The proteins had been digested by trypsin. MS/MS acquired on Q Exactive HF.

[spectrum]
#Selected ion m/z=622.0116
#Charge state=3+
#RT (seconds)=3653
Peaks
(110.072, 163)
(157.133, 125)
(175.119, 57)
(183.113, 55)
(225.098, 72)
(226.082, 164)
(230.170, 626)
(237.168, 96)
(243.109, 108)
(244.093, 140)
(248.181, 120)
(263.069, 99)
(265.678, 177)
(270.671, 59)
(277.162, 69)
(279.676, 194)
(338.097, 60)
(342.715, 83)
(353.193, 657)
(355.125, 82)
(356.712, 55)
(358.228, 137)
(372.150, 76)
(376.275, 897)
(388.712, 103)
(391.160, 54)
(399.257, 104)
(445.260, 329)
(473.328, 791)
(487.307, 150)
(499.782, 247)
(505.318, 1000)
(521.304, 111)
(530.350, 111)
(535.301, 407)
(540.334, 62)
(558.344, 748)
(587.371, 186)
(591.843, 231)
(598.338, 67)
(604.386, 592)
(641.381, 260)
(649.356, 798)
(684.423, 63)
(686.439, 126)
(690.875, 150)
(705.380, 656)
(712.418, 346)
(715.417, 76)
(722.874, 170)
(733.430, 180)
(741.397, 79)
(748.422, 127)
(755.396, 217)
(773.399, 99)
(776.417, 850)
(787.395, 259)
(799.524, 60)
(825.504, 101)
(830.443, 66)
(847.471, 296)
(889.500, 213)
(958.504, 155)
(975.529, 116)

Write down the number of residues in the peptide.
12 amino acid residues.

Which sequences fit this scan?
(+229.16)-QSIM(+15.99)AIQNEVEK(+229.16)
Reliability: confident

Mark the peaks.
[(376.275, "y(1)"), (505.318, "y(2)"), (604.386, "y(3)"), (733.430, "y(4)"), (847.471, "y(5)"), (975.529, "y(6)"), (358.228, "b(1)"), (445.260, "b(2)"), (558.344, "b(3)"), (705.380, "b(4)"), (776.417, "b(5)"), (889.500, "b(6)"), (487.307, "y(2)-H2O"), (715.417, "y(4)-H2O"), (830.443, "y(5)-NH3"), (958.504, "y(6)-NH3"), (540.334, "b(3)-H2O"), (641.381, "b(4)-CH4SO"), (712.418, "b(5)-CH4SO"), (825.504, "b(6)-CH4SO"), (530.350, "a(3)"), (748.422, "a(5)"), (226.082, "internal NE-H2O"), (243.109, "internal QN"), (244.093, "internal NE"), (372.150, "internal QNE"), (230.170, "tag ion")]

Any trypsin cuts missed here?
None were missed.

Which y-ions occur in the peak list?
y1, y2, y3, y4, y5 and y6.